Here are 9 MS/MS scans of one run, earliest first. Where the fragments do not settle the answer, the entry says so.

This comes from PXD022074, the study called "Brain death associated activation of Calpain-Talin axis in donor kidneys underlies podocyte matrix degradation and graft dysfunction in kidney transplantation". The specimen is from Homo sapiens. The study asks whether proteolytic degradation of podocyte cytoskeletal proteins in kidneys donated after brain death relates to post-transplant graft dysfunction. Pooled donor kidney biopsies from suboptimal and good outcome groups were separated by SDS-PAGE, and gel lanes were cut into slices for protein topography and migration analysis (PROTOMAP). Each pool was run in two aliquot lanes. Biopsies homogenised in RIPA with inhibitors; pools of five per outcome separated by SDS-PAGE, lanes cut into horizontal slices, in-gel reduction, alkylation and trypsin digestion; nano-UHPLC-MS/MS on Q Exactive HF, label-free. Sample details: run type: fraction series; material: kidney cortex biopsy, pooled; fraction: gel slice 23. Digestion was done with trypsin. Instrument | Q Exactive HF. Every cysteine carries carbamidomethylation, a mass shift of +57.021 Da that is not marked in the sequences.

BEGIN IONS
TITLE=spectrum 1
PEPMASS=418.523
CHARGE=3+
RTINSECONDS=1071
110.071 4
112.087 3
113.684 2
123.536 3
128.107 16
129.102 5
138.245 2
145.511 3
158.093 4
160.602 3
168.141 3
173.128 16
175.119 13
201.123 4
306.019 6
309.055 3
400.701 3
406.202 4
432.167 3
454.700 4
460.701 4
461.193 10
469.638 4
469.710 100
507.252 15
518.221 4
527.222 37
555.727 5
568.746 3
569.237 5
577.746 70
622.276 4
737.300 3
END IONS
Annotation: 469.710 is y8^2+ | 577.746 is y10^2+ | 527.222 is y9^2+ | 173.128 is a2 | 507.252 is y5 | 175.119 is y1 | 461.193 is y8-NH3^2+ | 569.237 is y10-NH3^2+ | 622.276 is y6 | 158.093 is y1-NH3 | 518.221 is y9-H2O^2+ | 201.123 is b2 | 406.202 is y4 | 460.701 is y8-H2O^2+ | 568.746 is y10-H2O^2+ | 432.167 is internal DCR | 112.087 is Imm-R-NH3
Leading candidate: VTDCRDTGSSR (confidence 0.99)
Modifications: only the fixed ones; Formula: C46H80N18O21S; Intensity explained: 81%; Taxon: Homo sapiens; Order taken from the database: C4-R5, G8-S10

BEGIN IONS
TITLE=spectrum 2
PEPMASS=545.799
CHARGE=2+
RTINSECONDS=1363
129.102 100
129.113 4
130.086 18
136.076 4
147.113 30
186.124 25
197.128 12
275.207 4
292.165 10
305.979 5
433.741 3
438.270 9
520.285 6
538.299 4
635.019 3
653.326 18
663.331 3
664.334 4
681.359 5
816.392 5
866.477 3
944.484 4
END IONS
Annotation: 129.102 is y1-H2O | 147.113 is y1 | 186.124 is internal GK | 653.326 is b6 | 130.086 is y1-NH3 | 197.128 is a2 | 292.165 is internal YK | 438.270 is y3 | 520.285 is b5-H2O | 816.392 is b7 | 681.359 is y5 | 664.334 is y5-NH3 | 538.299 is b5 | 275.207 is y2 | 944.484 is b8 | 136.076 is Imm-Y | 433.741 is y7^2+ | 866.477 is y7
Leading candidate: (-17.03)-QIGKQDYKK (confidence 0.99)
Modifications: cyclisation to pyroglutamate on the N-terminus; Formula: C49H79N13O15; Intensity explained: 95%; Taxon: Homo sapiens; Order taken from the database: Q1-I2, G3-K4

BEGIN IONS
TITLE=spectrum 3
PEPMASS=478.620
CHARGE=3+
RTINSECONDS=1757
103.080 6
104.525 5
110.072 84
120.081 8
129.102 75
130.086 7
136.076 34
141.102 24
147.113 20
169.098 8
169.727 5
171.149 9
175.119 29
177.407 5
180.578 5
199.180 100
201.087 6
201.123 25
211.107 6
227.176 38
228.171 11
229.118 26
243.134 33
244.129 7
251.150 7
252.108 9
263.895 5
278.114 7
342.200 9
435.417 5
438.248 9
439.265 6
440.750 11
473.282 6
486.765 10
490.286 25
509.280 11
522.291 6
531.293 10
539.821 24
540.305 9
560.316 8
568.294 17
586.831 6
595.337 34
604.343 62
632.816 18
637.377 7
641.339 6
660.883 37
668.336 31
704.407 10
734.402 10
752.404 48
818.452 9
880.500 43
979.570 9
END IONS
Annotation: 199.180 is a2 | 110.072 is Imm-H | 129.102 is y1-H2O | 604.343 is y11^2+ | 752.404 is y7 | 880.500 is y8 | 227.176 is b2 | 660.883 is y12^2+ | 595.337 is y11-H2O^2+ | 243.134 is internal LE | 229.118 is internal EV | 201.123 is internal EV-CO | 490.286 is y9^2+ | 539.821 is y10^2+ | 147.113 is y1 | 509.280 is y5 | 228.171 is internal VK | 440.750 is y8^2+ | 734.402 is y7-H2O | 438.248 is y4 | 342.200 is internal LEV | 979.570 is y9 | 637.377 is y6 | 130.086 is y1-NH3 | 244.129 is internal KD | 211.107 is internal EV-H2O
Leading candidate: ILEVVKDKAGPHK (confidence 0.99)
Modifications: none; Formula: C65H112N18O18; Intensity explained: 70%; Taxon: Homo sapiens; Order taken from the database: G10-H12

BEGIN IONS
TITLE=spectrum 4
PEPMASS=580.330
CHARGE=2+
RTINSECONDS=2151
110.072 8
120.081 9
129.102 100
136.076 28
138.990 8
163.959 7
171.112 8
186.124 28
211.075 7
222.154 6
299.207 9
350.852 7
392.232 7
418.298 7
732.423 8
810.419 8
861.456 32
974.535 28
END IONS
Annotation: 861.456 is y7 | 974.535 is y8 | 186.124 is b2 | 299.207 is b3
Leading candidate: KGLSTQAIWR (confidence 0.60); alternatively GKIELEETIK (confidence 0.20); alternatively something unlisted (confidence 0.20)

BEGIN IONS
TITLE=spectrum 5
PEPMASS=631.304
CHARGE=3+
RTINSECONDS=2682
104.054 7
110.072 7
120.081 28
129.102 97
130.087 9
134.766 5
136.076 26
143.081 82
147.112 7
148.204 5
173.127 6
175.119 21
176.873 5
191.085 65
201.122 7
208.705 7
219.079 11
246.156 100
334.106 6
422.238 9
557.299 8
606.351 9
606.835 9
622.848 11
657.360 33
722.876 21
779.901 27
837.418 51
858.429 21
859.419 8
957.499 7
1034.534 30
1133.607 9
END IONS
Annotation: 246.156 is y2 | 191.085 is a2 | 837.418 is y15^2+ | 657.360 is y12^2+ | 779.901 is y14^2+ | 858.429 is y8 | 722.876 is y13^2+ | 175.119 is y1 | 219.079 is b2 | 606.835 is y11^2+ | 557.299 is y10^2+ | 104.054 is Imm-M | 957.499 is y9 | 201.122 is internal TV | 334.106 is b3 | 173.127 is internal TV-CO
Leading candidate: SMDNMTVRVPETVADAR (confidence 0.99)
Modifications: none; Formula: C76H130N24O28S2; Intensity explained: 53%; Taxon: Homo sapiens; Order taken from the database: S1-M2, P10-D15

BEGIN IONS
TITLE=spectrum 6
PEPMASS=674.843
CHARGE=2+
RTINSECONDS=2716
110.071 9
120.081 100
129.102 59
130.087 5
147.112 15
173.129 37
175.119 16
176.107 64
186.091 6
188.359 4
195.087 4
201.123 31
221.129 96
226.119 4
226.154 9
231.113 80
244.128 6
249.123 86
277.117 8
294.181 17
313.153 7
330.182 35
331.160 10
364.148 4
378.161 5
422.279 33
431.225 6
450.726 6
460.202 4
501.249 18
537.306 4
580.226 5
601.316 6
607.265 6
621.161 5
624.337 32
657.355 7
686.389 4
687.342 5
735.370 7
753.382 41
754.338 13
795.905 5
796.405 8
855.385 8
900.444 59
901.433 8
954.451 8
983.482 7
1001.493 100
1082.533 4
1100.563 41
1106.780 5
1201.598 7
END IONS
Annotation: 120.081 is Imm-F | 1001.493 is y8 | 221.129 is a2 | 249.123 is b2 | 231.113 is b2-H2O | 900.444 is y7 | 129.102 is y1-H2O | 753.382 is y6 | 1100.563 is y9 | 173.129 is internal TV-CO | 330.182 is b3-H2O | 422.279 is y3 | 624.337 is y5 | 201.123 is internal TV | 501.249 is y8^2+ | 294.181 is y2 | 147.112 is y1 | 331.160 is internal SDK | 277.117 is internal FE | 735.370 is y6-H2O | 313.153 is internal SDK-H2O | 983.482 is y8-H2O | 1201.598 is y10 | 244.128 is internal DK | 431.225 is b4-H2O | 601.316 is y10^2+ | 450.726 is y7^2+ | 130.087 is y1-NH3 | 537.306 is y4 | 364.148 is internal FES | 460.202 is internal ESDK | 1082.533 is y9-H2O
Leading candidate: FTVTFESDKFK (confidence 0.99)
Modifications: none; Formula: C64H93N13O19; Intensity explained: 82%; Taxon: Homo sapiens; Order taken from the database: none

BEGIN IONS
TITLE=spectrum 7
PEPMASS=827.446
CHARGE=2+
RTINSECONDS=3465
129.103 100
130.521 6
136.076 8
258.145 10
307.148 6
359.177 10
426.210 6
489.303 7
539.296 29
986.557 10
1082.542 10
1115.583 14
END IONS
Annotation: 129.103 is y1-H2O | 539.296 is b4 | 1115.583 is y10 | 258.145 is y2-NH3 | 986.557 is y9 | 489.303 is y4 | 426.210 is b3
Leading candidate: (-17.03)-QWKIEGTPLETIQK (confidence 0.90)
Modifications: cyclisation to pyroglutamate on the N-terminus; Formula: C76H120N18O23; Intensity explained: 81%; Taxon: Homo sapiens; Order taken from the database: Q1-K3, G6-E10, T11-K14

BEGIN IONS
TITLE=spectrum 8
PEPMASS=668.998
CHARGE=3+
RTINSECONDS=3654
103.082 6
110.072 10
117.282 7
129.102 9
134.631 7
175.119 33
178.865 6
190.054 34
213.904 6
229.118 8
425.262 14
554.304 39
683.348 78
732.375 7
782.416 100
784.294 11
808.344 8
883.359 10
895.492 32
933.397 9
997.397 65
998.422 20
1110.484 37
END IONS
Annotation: 782.416 is y6 | 683.348 is y5 | 997.397 is b8 | 554.304 is y4 | 1110.484 is b9 | 190.054 is b1 | 175.119 is y1 | 895.492 is y7 | 425.262 is y3 | 784.294 is b6 | 110.072 is Imm-H | 883.359 is b7 | 229.118 is internal EV
Leading candidate: (+42.01)-M(+15.99)NVDHEVNLLVEEIHR (confidence 0.99)
Modifications: acetylation on the N-terminus and oxidation on M1; Formula: C85H137N25O29S; Intensity explained: 85%; Taxon: Homo sapiens; Order taken from the database: N2-E6, I14-H15

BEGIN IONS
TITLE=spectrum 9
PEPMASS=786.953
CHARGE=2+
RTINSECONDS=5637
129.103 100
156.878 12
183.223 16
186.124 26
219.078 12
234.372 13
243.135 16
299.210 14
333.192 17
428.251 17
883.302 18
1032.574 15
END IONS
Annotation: 129.103 is y1-H2O | 186.124 is b2 | 428.251 is b4 | 333.192 is y2 | 1032.574 is y8 | 299.210 is b3
Leading candidate: GKIELEETIKVWK (confidence 0.90)
Modifications: none; Formula: C73H121N17O21; Intensity explained: 68%; Taxon: Homo sapiens; Order taken from the database: G1-K2, E6-V11, W12-K13